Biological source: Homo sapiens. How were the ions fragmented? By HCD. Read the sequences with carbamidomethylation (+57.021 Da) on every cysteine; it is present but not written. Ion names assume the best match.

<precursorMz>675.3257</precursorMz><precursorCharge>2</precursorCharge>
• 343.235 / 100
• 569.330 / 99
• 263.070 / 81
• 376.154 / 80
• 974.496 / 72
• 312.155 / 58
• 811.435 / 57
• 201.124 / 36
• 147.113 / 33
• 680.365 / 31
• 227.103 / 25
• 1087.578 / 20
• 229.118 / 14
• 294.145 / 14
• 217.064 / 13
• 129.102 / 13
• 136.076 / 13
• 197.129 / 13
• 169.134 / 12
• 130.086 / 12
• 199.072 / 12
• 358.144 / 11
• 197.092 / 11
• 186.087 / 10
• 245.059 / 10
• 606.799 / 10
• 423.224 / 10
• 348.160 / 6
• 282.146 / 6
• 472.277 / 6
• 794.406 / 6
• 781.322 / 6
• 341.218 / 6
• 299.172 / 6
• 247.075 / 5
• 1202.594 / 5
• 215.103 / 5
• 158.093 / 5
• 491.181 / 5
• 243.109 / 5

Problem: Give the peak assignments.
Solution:
343.24,y3
569.33,y5
263.07,b2
376.15,b3
974.50,y8
312.16,b3-CH4SO
811.44,y7
201.12,internal DL-CO
147.11,y1
680.37,y6-NH3
227.10,internal PE
1087.58,y9
229.12,internal DL
129.10,y1-H2O
136.08,immonium Y
197.13,internal PV
169.13,internal PV-CO
130.09,y1-NH3
199.07,b2-CH4SO
358.14,b3-H2O
245.06,b2-H2O
423.22,internal PEPV
348.16,a3
472.28,y4
794.41,y7-NH3
781.32,b6
243.11,internal NQ

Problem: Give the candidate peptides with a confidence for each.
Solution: M(ox)DLYNQPEPVK
Probability: 99%
Alternatives: none

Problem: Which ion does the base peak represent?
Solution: Identity of m/z 343.235: y3 - the last 3 residues (PVK), charge 1+.

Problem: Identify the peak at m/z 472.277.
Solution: For m/z 472.277, the assignment is y4: the last 4 residues (EPVK), charge 1+.

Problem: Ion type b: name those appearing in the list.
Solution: b2, b3 and b6.